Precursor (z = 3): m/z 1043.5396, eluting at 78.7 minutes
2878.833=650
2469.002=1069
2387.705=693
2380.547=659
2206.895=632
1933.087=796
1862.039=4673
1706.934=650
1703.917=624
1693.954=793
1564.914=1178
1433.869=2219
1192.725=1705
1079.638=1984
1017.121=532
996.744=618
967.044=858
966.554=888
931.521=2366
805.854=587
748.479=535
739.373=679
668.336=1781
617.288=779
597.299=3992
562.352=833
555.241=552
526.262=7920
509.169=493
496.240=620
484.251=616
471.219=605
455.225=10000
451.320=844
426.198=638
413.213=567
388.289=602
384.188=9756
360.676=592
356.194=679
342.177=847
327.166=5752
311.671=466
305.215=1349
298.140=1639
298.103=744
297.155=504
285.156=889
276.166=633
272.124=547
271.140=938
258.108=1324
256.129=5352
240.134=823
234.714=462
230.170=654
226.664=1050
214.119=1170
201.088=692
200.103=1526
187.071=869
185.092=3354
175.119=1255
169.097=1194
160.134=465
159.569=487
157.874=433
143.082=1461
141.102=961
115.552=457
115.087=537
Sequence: (+42.01)-AAAAGAAAAAAAEGEAPAEMGALLLEK(+304.21)ETR [0.99]
Monoisotopic mass: 3127.6144 Da | Explained intensity: 80% | Cleavages seen: 19 of 29 | From protein: Histone-lysine N-methyltransferase EHMT2 (EHMT2, Q96KQ7) | Taxon: Homo sapiens | Precursor neutral mass: 3127.597 Da
Peaks accounted for: int AA-CO = 115.087, int AP-CO = 141.102, int AA = 143.082, int AP = 169.097, y_1 = 175.119, b_2 = 185.092, int EG = 187.071, int AAG = 200.103, int AE = 201.088, int AAA = 214.119, int APA = 240.134, b_3 = 256.129, int AEG = 258.108, int AAAG = 271.140, int AAE = 272.124, y_2 = 276.166, int AAAA = 285.156, int EAP = 298.140, whole tag = 305.215, b_4 = 327.166, a_5 = 356.194, b_5 = 384.188, b_6 = 455.225, b_7 = 526.262, int EK(+304.21) = 562.352, b_8 = 597.299, b_9 = 668.336, b_10 = 739.373, y_14^2+ = 931.521, y_5 = 966.554, y_15^2+ = 967.044, y_6 = 1079.638, y_7 = 1192.725, y_10 = 1433.869, y_11 = 1564.914, y_12 = 1693.954, y_14 = 1862.039, y_15 = 1933.087

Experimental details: Biological source: Homo sapiens. The sample: strain: LNCaP; material: nuclear lysate. Enzyme: trypsin. Fragmentation was carried out by HCD, with Orbitrap Exploris 480 as the instrument.